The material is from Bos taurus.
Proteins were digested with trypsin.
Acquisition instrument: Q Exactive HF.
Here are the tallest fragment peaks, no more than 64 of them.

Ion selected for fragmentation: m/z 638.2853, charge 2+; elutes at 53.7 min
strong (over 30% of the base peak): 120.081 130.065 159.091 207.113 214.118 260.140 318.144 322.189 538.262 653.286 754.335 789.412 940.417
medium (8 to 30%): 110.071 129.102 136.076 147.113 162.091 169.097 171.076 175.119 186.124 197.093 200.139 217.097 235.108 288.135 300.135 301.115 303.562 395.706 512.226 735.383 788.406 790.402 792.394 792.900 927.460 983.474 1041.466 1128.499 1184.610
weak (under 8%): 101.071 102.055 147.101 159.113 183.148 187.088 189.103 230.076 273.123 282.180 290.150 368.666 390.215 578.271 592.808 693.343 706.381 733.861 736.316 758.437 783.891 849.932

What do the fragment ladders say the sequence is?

The 2+ precursor ion, m/z 638.2853, has neutral mass 1274.556 Da.

y ladder, read from the C-terminal end, beginning with water plus a proton (19.018):
y1 175.119: +156.101 = R
y2 322.189: +147.070 = F
y4 538.262: +216.073 = a gap that could be D + T, or E + S
y5 653.286: +115.024 = a gap consistent with D
y6 754.335: +101.049 = T
y7 940.417: +186.082 = W
y8 1041.466: +101.049 = T
y9 1128.499: +87.033 = S
Interval from the last y ion to the full peptide (MH+): 147.06 = F

Reading, N- to C-terminus: FSTWT[115.024][216.073]FR (unresolved stretches are given as masses).

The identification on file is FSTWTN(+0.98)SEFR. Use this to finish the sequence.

115.024 Da is N(+0.98), whose residues add up to 115.027.
216.073 Da is SE, whose residues add up to 216.075.
Whole peptide: calculated 1274.557 Da, measured 1274.556.

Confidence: 99%
Peak identities:
102.06: immonium E
120.08: immonium F
159.09: immonium W
175.12: y1
207.11: a2
217.10: b2-H2O
235.11: b2
260.14: TW-CO internal
288.14: TW internal
318.14: b3-H2O
322.19: y2
368.67: y6-H2O++
512.23: y8-H2O++
538.26: y4
653.29: y5
754.34: y6
940.42: y7
1041.47: y8
1128.50: y9